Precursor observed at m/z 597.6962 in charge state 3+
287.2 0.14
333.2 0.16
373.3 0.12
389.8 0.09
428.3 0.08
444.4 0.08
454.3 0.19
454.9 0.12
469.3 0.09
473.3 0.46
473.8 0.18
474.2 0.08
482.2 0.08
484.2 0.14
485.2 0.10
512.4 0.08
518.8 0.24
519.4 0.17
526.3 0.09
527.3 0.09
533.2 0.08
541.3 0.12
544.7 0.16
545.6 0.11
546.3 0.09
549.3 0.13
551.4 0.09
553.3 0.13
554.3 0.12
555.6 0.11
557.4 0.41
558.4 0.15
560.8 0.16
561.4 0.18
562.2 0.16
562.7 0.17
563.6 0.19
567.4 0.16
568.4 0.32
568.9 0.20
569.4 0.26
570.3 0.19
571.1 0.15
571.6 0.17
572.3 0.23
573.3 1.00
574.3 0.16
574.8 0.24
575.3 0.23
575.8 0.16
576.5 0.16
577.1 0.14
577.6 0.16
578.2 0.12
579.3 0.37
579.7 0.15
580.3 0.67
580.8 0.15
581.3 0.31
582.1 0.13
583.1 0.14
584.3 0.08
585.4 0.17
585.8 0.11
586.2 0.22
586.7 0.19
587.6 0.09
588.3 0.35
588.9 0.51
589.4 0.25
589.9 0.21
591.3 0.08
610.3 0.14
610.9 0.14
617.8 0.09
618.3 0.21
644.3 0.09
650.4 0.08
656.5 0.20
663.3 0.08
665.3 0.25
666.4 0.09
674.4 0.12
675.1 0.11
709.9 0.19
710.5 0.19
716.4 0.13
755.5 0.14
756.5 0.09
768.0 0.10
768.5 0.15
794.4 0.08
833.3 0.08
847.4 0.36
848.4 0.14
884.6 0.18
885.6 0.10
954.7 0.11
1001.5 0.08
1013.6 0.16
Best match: [+57.0215]-KALTGHLEEVVLALLK (confidence 40%); K[+57.0215]ALTGHLEEVVLALLK (confidence 20%); KALTGH[+57.0215]LEEVVLALLK (confidence 5%); other (confidence 35%)
Positional isomers that this scan does not fully resolve.
Peaks accounted for for the leading candidate:
mz,ion
373.3,y3
444.4,y4
454.3,b8^2 or b4-NH3
518.8,b9^2
557.4,y5
558.4,y5 13C
568.4,b10^2
617.8,b11^2
656.5,y6
665.3,b6
666.4,b6 13C
674.4,b12^2
709.9,b13^2
755.5,y7
768.0,y14^2
884.6,y8
885.6,y8 13C
1013.6,y9

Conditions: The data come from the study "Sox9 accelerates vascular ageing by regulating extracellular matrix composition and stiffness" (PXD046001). Material from Homo sapiens was analysed. Proteins were cut into peptides with trypsin. Recorded on Orbitrap Fusion Lumos. MS2 resolution: low (0.5 m/z tolerance).